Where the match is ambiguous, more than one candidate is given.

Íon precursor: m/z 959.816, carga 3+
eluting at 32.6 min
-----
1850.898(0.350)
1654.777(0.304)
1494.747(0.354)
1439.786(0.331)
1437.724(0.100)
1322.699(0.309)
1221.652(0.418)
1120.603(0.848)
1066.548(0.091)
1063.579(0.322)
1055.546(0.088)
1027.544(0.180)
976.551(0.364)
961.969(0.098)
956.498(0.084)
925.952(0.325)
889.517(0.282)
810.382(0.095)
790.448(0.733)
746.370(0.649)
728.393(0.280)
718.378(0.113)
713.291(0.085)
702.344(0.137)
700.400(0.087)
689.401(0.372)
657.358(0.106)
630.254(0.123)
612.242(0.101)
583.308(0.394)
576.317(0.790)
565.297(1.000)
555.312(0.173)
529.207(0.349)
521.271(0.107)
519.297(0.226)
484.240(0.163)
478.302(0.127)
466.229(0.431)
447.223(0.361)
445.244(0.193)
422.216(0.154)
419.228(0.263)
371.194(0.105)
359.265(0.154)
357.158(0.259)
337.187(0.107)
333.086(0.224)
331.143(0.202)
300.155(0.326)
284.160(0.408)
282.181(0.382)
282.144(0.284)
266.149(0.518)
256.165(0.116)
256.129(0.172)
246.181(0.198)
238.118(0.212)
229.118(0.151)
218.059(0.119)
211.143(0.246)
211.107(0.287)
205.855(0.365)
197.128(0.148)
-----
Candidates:
#1 [Delta:H(2)C(2)]-TTAPSVYPLAPVC[Carbamidomethyl]GDTTGSSVTLGC[Carbamidomethyl]LVK: 0.80
#2 none of these: 0.20
Neutral mass: 2876.426 Da
Ions assigned: 246.181 = y(2), 359.265 = y(3), 519.297 = y(4), 576.317 = y(5), 689.401 = y(6), 790.448 = y(7), 889.517 = y(8), 976.551 = y(9), 1063.579 = y(10), 1120.603 = y(11), 1221.652 = y(12), 1322.699 = y(13), 1437.724 = y(14), 1494.747 = y(15), 1654.777 = y(16), 1850.898 = y(18), 925.952 = y(18) 2+, 1066.548 = y(21) 2+, 229.118 = b(2), 300.155 = b(3), 484.240 = b(5), 583.308 = b(6), 746.370 = b(7), 1027.544 = b(10), 211.107 = b(2)-H2O, 282.144 = b(3)-H2O, 466.229 = b(5)-H2O, 565.297 = b(6)-H2O, 555.312 = a(6), 718.378 = a(7), 197.128 = int(PV), 211.143 = int(PL), 218.059 = int(C[Carbamidomethyl]G), 238.118 = int(APS-H2O), 256.129 = int(APS), 266.149 = int(PSV-H2O), 282.181 = int(PLA), 284.160 = int(PSV), 331.143 = int(LGC[Carbamidomethyl]), 333.086 = int(C[Carbamidomethyl]GD), 357.158 = int(PVC[Carbamidomethyl]), 445.244 = int(YPLA), 447.223 = int(PSVY), 478.302 = int(PLAPV), 529.207 = int(PVC[Carbamidomethyl]GD), 630.254 = int(PVC[Carbamidomethyl]GDT), 657.358 = int(PSVYPL)

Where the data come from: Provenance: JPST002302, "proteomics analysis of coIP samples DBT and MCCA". This sample is of Mus musculus origin. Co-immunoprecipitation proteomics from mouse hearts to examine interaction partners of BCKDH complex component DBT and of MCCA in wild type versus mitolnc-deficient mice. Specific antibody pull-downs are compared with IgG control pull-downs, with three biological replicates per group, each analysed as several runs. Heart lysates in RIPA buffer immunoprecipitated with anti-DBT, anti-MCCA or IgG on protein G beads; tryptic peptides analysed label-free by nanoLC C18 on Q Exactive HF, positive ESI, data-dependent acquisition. Conditions of this sample: treatment: anti-MCCA antibody pull-down. The digest was prepared with trypsin. Fragmentation technique: HCD.